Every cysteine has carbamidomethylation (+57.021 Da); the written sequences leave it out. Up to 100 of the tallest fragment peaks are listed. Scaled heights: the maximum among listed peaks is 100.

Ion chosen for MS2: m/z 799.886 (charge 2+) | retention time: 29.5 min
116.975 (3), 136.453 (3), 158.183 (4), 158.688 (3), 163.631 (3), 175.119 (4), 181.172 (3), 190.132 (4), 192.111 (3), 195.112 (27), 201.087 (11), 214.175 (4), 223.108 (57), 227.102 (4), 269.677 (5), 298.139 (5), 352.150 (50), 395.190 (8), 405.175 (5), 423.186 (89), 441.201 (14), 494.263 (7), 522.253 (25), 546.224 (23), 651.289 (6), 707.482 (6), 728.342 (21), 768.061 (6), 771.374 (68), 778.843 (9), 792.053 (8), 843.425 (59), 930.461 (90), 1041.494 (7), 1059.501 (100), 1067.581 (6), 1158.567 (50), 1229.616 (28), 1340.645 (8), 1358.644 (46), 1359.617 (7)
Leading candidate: (ac)-TPEAVESPQEASGVR [0.99]
Chemical formula: C66H107N19O27; Monoisotopic mass: 1597.7584 Da; Bond coverage: 7 of 14; From protein: Developmental pluripotency-associated protein 4 (DPPA4, Q7L190); Residues: 215-229; Organism: Homo sapiens; Observed mass: 1597.757 Da; Order not fixed by the main ion series: T1-P2, P8-V14
Peaks accounted for: 175.119 -> y1; 201.087 -> EA internal; 223.108 -> b2-H2O; 227.102 -> PE internal; 298.139 -> PEA internal; 352.150 -> b3-H2O; 423.186 -> b4-H2O; 441.201 -> b4; 522.253 -> b5-H2O; 651.289 -> b6-H2O; 843.425 -> y8; 930.461 -> y9; 1041.494 -> y10-H2O; 1059.501 -> y10; 1158.567 -> y11; 1229.616 -> y12; 1340.645 -> y13-H2O; 1358.644 -> y13

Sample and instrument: Organism of origin: Homo sapiens. Digest: trypsin. MS2 fragmentation method: HCD.